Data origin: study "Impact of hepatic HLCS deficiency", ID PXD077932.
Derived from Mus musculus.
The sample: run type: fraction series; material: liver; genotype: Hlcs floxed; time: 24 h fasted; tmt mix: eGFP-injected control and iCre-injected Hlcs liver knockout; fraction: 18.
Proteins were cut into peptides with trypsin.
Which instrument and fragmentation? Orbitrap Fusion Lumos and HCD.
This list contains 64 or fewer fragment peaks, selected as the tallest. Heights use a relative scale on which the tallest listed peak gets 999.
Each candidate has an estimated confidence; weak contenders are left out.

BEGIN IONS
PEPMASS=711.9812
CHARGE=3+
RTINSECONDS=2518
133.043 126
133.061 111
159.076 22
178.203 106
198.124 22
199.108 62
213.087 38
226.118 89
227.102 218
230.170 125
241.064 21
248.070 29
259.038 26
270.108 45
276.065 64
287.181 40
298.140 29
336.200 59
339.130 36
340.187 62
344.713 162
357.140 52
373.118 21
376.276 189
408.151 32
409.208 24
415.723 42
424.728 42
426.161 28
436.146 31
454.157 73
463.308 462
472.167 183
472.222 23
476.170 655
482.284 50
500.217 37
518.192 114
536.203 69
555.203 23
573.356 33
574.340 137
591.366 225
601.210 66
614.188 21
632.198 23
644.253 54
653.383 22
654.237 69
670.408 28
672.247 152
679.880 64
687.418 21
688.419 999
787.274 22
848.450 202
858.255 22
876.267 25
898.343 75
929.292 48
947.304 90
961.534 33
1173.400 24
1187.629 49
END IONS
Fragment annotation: 133.043 = imm(C(cam)), 198.124 = int PQ-CO, 199.108 = int PE-CO, 213.087 = int PD, 226.118 = int PQ, 227.102 = int PE, 230.170 = intact tag, 248.070 = a2, 270.108 = int PDG, 276.065 = b2, 287.181 = y3-H2O^2+, 298.140 = int EAP, 336.200 = y4-NH3^2+, 340.187 = int PEI, 344.713 = y4^2+, 357.140 = int PDGS, 373.118 = b3, 376.276 = y1, 415.723 = y5-H2O^2+, 424.728 = y5^2+, 463.308 = y2, 472.167 = int PDGSD, 500.217 = int PEIC[Carbamidomethyl], 573.356 = y3-H2O, 574.340 = y3-NH3, 591.366 = y3, 601.210 = int PDGSDE, 614.188 = b6-H2O, 632.198 = b6, 670.408 = y4-H2O, 688.419 = y4, 848.450 = y5, 858.255 = b8-H2O, 876.267 = b8, 929.292 = b9-H2O, 947.304 = b9, 961.534 = y6, 1173.400 = b11, 1187.629 = y8
Interpretation: DC[Carbamidomethyl]PDGSDEAPEIC[Carbamidomethyl]PQSK[TMT6plex], probability 0.99
Modified residues: carbamidomethylation on C2, carbamidomethylation on C13 and a TMT 6/10/11-plex tag on K17 | Error: +1.1 ppm | Explained intensity: 69% | Bond coverage: 11 of 16 | Source protein: Prolow-density lipoprotein receptor-related protein 1 (Lrp1, Q91ZX7) | Species: Mus musculus | Measured neutral mass: 2132.922 Da